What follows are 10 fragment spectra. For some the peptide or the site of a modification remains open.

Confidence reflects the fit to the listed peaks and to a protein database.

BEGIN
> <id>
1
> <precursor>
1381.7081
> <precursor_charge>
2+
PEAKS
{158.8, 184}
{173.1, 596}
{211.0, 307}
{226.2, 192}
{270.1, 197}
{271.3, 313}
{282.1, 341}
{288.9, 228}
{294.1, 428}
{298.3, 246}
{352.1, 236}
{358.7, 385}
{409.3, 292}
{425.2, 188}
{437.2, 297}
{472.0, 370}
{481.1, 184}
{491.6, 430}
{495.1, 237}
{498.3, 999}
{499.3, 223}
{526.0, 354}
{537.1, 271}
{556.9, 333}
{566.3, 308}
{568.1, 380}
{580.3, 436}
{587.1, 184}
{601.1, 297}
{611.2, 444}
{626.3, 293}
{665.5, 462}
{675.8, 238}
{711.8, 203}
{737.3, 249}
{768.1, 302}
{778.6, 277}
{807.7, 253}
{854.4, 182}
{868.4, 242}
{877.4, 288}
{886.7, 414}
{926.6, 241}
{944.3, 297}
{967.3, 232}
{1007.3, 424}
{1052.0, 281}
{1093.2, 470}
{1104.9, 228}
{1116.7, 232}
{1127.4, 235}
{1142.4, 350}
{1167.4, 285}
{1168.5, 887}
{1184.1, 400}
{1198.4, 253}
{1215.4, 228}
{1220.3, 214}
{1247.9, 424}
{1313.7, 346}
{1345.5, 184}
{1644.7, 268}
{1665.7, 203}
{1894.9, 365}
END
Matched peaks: no assignments
Candidate peptides: not identified

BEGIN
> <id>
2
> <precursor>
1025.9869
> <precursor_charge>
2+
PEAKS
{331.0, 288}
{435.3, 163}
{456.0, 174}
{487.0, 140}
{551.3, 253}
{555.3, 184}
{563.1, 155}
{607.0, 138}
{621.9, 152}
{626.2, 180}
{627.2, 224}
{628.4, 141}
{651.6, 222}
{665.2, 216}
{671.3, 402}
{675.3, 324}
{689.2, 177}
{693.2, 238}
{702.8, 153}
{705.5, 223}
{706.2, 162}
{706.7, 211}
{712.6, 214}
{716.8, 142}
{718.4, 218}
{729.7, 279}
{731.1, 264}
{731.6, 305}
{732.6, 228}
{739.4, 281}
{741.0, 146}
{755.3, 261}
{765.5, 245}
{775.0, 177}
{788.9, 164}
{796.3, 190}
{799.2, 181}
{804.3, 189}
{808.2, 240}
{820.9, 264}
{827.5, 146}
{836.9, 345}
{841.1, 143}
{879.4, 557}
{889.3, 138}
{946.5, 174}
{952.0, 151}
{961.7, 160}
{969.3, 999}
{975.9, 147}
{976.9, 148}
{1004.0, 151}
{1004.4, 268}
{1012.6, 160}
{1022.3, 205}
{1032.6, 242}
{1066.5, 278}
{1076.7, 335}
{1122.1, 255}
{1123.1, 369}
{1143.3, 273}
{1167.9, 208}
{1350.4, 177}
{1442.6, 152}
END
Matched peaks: no assignments
Candidate peptides: not identified

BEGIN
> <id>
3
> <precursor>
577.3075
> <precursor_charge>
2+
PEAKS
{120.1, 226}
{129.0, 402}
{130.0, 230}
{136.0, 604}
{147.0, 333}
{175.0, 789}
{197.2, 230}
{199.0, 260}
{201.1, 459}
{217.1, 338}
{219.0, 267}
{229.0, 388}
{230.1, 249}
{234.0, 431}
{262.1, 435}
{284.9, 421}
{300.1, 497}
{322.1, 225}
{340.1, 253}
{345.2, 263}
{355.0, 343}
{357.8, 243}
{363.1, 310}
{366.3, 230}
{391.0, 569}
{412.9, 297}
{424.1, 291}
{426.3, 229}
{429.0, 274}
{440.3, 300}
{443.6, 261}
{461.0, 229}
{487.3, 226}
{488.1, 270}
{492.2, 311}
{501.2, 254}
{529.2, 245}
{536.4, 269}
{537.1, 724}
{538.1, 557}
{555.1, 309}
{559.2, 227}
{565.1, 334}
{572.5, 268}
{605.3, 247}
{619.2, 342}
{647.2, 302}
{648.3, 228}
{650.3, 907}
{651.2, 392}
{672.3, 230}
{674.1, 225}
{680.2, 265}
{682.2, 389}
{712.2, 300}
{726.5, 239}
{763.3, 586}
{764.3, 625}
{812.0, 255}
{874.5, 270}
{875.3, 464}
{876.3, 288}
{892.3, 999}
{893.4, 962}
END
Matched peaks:
  147.0 y1 +K
  487.3 b4
  129.0 y1-H2O
  340.1 b3-H2O
  120.1 imm(F)
Candidate peptides:
1) LFPEKFMNK	0.25
2) other	0.75

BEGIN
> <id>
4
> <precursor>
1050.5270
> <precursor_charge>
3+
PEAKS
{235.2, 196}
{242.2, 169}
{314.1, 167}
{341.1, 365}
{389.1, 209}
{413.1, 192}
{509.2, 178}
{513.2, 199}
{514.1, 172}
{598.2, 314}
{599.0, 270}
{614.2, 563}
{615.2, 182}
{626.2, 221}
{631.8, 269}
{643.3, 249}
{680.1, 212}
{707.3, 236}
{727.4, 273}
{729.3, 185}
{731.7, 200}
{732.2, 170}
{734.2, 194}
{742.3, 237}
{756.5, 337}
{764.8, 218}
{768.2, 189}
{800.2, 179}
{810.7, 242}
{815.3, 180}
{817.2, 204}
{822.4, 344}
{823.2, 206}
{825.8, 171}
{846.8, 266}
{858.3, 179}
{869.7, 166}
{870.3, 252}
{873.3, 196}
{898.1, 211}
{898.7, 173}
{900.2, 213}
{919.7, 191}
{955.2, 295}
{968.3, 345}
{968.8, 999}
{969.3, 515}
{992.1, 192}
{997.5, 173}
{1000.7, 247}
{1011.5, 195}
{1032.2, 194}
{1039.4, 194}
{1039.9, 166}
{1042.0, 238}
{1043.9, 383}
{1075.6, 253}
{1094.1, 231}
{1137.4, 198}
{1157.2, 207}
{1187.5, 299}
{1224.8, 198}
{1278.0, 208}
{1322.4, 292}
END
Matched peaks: no assignments
Candidate peptides: not identified

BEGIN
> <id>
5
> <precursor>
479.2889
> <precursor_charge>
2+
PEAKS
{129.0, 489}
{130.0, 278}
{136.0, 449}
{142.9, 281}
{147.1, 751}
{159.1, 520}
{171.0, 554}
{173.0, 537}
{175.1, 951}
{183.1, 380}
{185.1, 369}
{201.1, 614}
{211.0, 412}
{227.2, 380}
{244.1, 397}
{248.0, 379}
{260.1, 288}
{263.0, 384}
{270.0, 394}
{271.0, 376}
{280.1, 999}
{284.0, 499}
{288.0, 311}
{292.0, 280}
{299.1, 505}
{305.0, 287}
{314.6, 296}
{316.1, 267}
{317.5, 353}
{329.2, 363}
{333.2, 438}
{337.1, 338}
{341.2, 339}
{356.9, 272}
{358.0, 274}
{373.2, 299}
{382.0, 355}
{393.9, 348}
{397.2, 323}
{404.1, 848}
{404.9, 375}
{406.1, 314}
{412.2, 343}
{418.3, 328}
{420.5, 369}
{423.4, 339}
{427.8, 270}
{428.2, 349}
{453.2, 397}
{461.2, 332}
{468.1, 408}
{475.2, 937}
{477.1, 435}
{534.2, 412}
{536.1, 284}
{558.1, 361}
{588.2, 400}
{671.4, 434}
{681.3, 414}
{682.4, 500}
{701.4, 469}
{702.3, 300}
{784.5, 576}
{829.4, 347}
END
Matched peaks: no assignments
Candidate peptides: unknown

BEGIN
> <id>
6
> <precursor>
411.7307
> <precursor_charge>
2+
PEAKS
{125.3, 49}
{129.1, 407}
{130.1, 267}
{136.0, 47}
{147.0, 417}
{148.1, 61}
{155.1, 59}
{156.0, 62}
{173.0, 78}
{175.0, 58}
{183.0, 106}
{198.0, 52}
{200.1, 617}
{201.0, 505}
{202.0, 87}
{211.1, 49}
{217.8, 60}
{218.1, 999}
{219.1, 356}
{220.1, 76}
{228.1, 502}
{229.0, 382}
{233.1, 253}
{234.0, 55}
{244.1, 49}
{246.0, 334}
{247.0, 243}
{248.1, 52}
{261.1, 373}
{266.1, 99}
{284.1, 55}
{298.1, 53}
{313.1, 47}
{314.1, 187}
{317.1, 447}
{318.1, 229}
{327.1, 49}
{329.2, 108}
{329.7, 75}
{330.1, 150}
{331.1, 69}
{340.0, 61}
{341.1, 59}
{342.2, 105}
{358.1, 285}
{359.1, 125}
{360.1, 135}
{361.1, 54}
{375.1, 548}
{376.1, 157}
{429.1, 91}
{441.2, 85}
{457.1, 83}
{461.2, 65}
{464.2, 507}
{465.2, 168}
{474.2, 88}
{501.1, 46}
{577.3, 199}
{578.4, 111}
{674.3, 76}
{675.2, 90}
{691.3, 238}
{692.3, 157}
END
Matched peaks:
  147.0 y1 +K
  675.2 y7
  129.1 y1-H2O
  233.1 a2
  261.1 y3 or b2
Candidate peptides:
1) FIMIGGGK	0.35
2) other	0.65

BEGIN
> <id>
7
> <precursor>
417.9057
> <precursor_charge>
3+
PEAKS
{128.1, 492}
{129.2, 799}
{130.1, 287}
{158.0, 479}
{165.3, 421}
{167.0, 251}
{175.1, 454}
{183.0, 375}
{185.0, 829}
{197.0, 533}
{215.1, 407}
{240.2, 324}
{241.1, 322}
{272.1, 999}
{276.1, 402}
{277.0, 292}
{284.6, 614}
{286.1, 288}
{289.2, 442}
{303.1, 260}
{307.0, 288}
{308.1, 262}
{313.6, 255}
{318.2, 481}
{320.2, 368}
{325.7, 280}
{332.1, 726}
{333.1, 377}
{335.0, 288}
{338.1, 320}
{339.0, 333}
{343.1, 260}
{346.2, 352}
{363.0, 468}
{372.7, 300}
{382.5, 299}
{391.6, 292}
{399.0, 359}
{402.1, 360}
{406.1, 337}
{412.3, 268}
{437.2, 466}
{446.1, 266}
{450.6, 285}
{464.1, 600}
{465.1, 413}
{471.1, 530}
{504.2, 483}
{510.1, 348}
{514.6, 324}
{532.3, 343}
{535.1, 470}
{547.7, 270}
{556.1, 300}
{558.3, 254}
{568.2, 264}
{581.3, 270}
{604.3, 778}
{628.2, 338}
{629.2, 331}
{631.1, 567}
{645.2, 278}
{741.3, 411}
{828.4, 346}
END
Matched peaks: no assignments
Candidate peptides: no peptide assigned

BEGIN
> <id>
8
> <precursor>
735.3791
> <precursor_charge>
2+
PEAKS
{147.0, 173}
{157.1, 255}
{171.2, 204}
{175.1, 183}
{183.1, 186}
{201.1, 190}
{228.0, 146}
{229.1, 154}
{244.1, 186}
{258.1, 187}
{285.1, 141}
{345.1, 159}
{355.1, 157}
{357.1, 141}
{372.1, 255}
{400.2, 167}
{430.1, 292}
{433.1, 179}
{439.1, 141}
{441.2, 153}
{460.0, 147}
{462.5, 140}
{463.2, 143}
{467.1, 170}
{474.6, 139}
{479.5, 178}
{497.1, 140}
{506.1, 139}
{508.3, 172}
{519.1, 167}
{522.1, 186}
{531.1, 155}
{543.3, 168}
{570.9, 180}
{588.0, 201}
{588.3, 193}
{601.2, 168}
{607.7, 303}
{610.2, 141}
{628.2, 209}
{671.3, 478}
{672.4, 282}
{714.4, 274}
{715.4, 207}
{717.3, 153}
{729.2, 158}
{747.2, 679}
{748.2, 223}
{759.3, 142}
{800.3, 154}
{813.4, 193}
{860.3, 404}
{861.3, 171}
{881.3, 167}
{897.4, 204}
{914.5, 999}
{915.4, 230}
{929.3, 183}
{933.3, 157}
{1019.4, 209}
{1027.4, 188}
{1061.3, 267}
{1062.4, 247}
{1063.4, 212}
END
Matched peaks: no assignments
Candidate peptides: unidentified

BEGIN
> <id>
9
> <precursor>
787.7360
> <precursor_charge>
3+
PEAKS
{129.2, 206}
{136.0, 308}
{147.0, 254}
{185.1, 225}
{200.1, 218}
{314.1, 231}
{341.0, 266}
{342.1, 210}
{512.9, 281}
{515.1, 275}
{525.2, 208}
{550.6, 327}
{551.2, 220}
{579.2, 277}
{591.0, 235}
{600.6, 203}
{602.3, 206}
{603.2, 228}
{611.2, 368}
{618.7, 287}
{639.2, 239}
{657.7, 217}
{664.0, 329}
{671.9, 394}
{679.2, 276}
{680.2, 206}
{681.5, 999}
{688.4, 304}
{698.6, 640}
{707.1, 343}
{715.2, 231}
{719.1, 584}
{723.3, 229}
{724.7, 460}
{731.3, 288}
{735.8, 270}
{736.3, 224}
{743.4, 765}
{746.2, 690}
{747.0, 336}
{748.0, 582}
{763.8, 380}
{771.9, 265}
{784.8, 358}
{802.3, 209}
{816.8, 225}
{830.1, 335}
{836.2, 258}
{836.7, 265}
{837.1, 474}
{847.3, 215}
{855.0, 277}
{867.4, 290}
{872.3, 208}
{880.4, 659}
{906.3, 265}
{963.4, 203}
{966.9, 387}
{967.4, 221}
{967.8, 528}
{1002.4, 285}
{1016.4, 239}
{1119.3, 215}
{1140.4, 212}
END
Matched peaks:
  147.0 y1 +K
  836.2 y8
  639.2 y13++
  746.2 y15++ +DV
  763.8 b16++
  837.1 b17++ +F
  129.2 y1-H2O
  967.4 b10-H2O
Candidate peptides:
1) NVNIGGVSEDVVGIATFGGDVDVK	0.50
2) other	0.50

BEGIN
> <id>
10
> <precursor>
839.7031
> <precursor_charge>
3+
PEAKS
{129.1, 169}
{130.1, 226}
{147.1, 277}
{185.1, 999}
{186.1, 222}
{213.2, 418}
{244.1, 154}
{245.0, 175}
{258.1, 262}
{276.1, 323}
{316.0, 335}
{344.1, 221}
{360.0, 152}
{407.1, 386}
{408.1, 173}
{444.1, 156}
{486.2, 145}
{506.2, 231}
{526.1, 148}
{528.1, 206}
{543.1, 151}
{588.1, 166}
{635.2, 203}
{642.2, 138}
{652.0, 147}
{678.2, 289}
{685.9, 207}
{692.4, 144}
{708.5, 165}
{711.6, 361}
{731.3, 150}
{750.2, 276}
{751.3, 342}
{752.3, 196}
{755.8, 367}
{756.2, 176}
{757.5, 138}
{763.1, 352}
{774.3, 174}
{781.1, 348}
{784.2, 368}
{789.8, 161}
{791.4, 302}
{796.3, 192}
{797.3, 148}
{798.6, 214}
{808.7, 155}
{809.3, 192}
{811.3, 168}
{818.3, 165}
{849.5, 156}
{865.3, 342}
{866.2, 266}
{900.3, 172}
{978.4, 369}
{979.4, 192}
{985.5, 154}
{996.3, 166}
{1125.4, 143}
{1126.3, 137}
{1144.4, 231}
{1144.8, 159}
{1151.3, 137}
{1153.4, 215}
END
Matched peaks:
  818.3 y8
  258.1 b2 +C(+57.02)P
  444.1 b4 +DA
Candidate peptides:
1) C(+57.02)PDATC(+57.02)NPYLAFAAM(+15.99)LC(+57.02)AGIDGI	0.25
2) other	0.75

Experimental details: Derived from Trichodesmium erythraeum IMS101. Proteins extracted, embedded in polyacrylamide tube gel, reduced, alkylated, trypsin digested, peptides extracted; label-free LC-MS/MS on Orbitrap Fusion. Experimental condition: strain: IMS101. Enzyme: trypsin. Source instrument: Orbitrap Fusion. Fragment tolerance: 0.5 m/z.